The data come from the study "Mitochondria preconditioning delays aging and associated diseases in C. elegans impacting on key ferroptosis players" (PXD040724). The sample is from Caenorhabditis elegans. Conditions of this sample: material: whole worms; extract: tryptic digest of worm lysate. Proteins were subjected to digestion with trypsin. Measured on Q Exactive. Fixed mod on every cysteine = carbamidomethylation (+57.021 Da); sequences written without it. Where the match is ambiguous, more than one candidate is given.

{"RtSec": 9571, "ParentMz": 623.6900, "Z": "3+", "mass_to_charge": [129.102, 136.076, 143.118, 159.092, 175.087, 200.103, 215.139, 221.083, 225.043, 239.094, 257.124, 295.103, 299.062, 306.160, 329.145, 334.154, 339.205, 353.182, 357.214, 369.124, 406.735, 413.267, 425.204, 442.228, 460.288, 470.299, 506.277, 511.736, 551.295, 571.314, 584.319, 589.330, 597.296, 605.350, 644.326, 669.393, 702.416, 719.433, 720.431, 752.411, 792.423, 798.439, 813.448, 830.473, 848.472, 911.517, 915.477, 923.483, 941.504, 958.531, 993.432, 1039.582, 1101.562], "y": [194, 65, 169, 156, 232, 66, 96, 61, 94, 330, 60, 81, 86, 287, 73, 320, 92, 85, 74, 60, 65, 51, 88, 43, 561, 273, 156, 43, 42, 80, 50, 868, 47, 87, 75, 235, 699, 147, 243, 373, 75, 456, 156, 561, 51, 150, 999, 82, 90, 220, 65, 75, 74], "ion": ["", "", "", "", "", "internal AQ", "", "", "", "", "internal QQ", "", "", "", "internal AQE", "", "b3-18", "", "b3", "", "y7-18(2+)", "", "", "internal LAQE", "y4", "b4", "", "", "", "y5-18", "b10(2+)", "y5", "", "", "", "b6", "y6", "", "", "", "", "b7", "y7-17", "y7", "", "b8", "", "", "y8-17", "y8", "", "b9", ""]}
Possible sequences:
#1 DKLLAQELQQLETALR (confidence 99%)
Molecular formula: C81H141N23O27 | Precursor mass error: +6.1 ppm | Intensity explained: 50% | Protein match: NEDD8-conjugating enzyme ubc-12 (ubc-12, Q9XVK5) | Position in protein: 26-41 | Protein's organism: Caenorhabditis elegans